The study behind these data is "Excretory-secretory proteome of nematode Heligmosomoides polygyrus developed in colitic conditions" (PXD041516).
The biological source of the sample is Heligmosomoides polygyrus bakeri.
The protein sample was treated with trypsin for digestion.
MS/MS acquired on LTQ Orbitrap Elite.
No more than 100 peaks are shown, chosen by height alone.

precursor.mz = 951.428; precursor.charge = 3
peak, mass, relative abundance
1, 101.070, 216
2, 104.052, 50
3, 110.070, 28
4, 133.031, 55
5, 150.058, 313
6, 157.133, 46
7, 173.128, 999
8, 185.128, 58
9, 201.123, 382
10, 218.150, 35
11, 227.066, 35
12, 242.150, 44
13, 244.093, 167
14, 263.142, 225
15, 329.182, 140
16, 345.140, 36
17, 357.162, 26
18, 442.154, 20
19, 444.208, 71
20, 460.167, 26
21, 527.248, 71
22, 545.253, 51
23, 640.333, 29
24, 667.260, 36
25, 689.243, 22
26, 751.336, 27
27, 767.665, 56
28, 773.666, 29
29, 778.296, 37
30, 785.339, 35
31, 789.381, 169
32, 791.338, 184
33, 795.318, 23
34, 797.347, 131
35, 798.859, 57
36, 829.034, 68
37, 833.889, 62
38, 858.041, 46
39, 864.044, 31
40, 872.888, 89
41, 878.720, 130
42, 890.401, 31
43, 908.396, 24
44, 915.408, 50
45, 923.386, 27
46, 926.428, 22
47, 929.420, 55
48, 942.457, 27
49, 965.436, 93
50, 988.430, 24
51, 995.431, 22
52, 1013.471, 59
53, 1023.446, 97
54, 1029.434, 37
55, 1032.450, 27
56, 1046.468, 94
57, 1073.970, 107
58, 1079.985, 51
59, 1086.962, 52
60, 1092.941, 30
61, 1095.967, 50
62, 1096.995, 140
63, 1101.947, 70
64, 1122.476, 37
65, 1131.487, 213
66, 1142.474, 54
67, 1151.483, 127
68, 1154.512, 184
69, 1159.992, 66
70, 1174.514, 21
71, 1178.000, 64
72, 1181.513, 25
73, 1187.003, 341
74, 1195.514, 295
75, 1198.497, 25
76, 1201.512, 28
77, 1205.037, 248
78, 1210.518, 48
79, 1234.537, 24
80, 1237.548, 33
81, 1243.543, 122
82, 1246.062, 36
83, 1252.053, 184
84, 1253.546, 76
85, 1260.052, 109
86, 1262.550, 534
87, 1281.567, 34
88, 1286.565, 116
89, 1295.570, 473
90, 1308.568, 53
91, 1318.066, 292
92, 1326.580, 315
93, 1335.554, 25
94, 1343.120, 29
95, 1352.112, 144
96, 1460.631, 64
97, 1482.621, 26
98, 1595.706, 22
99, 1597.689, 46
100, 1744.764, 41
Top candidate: SLQDTDTYAIFHSSGTDSHPDGSVALM
Confidence: firm, 99%
Runners-up: -
Modified residues: none
Molecular formula: C121H182N32O46S
Cleavages seen: 17 of 26
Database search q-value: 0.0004
Taxon: Heligmosomoides polygyrus
Residues the ladder does not order: S1-L2, Y8-A9, G15-D17, S18-H19, P20-S23
Fragment assignments: a2 (173.13); y24 2+ (1262.55); b25 2+ (1295.57); b2 (201.12); y25 2+ (1326.58); y1 (150.06); y25-NH3 2+ (1318.07); y23 2+ (1205.04); y2 (263.14); immonium Q (101.07); y22 2+ (1154.51); y8 (789.38); internal QD (244.09); b26 2+ (1352.11); y21 2+ (1097.00); b3 (329.18); y13 (1286.57); b24 2+ (1260.05); b19-H2O 2+ (1023.45); y20 2+ (1046.47); y17 2+ (872.89); y24-H2O 2+ (1253.55); b4 (444.21); b5-H2O (527.25); y15 (1460.63); y10 (1013.47); internal AI (185.13); y18 2+ (929.42); b5 (545.25); immonium M (104.05); b23 2+ (1210.52); internal AI-CO (157.13); y16 (1597.69); internal LQ (242.15); y17 (1744.76); internal QDT (345.14); b23-H2O 2+ (1201.51); immonium H (110.07); b19 2+ (1032.45); internal QDTD (460.17); b9 (995.43)